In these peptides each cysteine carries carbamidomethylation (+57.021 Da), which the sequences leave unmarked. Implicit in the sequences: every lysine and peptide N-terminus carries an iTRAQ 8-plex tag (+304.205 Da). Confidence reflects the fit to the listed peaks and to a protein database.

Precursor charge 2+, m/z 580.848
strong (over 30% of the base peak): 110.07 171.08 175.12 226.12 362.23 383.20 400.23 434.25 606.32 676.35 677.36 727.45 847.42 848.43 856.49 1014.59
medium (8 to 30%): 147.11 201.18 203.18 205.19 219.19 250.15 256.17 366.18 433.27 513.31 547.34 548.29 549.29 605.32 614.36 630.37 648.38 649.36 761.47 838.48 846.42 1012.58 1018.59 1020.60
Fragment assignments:
175.12 y1 +R
400.23 y3 +PQ
513.31 y4 +L
614.36 y5 +T
727.45 y6 +I
434.25 b1 +E
547.34 b2 +I
648.38 b3 +T
761.47 b4 +L
383.20 y3-NH3
630.37 b3-H2O
Leading candidate: EITLPQR - 98%
Modifications: only the fixed ones
Intensity explained: 32%
Residues the ladder does not order: P5-Q6

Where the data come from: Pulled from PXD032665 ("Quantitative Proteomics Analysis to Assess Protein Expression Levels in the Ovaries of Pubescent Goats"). Species of origin: Capra hircus. The proteins had been digested by trypsin. Source instrument: Q Exactive HF.